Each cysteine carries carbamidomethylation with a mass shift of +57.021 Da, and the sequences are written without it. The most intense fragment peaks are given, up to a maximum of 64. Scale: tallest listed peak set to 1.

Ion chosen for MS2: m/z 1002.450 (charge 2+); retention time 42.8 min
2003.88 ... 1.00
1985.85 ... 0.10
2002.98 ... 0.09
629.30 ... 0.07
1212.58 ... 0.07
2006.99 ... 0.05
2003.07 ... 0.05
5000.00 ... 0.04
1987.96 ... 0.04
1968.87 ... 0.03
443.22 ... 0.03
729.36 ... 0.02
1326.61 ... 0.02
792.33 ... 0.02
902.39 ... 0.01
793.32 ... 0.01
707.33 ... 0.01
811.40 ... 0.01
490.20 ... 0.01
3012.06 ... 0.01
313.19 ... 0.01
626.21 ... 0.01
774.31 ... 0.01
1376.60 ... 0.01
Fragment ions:
mz,ion
443.22,y3
629.30,y4
1212.58,y9
1326.61,y10
707.33,y11++
902.39,y14++
490.20,b4
792.33,b7
774.31,b7-H2O
2003.88,p
Ranked matches:
* LSCETSNPCQVVWMHR [90%]
Modifications: only the fixed ones | Chemical formula: C83H130N26O26S3 | Share of listed intensity explained: 72% | Bonds covered: 7 of 15 | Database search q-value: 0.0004 | Measured neutral mass: 2002.885 Da

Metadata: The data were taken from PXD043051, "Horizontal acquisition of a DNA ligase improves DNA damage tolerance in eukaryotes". Material from Adineta vaga was analysed. Sample details: material: whole animal soluble protein extract. Proteins were subjected to digestion with trypsin. These spectra were measured on timsTOF Pro.